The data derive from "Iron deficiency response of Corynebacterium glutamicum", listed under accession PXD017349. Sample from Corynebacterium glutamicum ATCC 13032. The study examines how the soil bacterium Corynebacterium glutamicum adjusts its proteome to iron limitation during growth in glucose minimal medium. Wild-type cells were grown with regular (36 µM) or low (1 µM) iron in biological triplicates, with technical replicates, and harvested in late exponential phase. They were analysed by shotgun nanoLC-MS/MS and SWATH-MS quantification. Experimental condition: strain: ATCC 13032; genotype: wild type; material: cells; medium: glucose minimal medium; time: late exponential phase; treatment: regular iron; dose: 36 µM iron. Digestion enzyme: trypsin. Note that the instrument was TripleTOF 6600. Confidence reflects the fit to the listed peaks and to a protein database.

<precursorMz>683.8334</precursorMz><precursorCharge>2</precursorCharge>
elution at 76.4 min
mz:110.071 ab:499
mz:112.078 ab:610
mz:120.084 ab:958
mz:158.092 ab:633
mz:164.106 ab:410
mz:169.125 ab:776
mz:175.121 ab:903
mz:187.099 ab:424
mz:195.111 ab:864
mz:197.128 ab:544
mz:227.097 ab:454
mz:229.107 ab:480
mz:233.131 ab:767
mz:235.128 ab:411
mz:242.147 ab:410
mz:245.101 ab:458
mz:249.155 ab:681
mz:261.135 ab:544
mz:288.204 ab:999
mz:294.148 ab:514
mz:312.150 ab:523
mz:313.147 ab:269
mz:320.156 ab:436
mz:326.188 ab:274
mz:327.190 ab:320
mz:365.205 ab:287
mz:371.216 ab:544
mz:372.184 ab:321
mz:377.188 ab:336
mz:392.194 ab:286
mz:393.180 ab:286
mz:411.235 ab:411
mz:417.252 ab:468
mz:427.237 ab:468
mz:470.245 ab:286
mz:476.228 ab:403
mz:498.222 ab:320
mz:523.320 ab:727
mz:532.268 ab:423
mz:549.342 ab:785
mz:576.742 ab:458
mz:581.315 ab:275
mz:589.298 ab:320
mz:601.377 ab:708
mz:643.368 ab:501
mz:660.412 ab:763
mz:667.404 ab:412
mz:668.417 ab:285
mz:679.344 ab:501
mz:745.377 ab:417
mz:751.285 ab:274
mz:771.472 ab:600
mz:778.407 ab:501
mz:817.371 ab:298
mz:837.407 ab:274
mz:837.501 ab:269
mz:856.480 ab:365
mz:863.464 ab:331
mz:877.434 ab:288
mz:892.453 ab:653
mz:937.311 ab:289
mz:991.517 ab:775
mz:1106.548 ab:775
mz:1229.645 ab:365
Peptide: M(ox)LDVNVFDELR, near certain
Mods: oxidation on M1; Calculated mass: 1365.6599 Da; Precursor mass error: -5.6 ppm; Cleavages seen: 9 of 10; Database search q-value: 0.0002; From protein: DNA-directed RNA polymerase subunit beta' (rpoC, Q8NT25); Taxon: Corynebacterium glutamicum; Measured neutral mass: 1365.652 Da
Fragment assignments:
120.084 imm(F)
158.092 y1-NH3
175.121 y1
197.128 b2-CH4SO
233.131 a2
288.204 y2
417.252 y3
532.268 y4
679.344 y5
778.407 y6
892.453 y7
991.517 y8
1106.548 y9